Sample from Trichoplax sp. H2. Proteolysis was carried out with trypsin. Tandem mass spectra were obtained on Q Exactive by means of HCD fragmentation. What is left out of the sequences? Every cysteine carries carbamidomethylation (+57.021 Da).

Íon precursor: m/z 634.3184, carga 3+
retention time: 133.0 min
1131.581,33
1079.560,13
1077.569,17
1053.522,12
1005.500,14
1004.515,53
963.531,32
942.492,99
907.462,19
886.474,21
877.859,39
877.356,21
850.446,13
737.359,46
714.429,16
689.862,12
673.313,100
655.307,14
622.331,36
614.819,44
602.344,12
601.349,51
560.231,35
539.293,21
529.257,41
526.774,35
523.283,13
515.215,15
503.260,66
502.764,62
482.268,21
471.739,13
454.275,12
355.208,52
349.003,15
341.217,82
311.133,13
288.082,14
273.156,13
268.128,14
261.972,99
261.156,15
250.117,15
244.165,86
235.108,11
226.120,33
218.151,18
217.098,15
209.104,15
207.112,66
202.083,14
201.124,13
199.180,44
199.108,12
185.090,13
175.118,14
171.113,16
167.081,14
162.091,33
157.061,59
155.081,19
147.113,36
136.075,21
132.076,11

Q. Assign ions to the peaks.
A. y1 = 147.113; y2 = 218.151; y3 = 355.208; y4 = 454.275; y5 = 601.349; y6 = 714.429; y8 = 886.474; y11 = 1131.581; y12(2+) = 614.819; y18(2+) = 907.462; b3 = 273.156; b6 = 560.231; b7 = 673.313; y2-NH3 = 201.124; b7-H2O = 655.307; int. N(+0.98)GD = 288.082

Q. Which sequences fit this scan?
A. SGKN(+0.98)GDLPSTGGDIFVHAK 90%

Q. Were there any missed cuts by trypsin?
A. n = 1; after K3.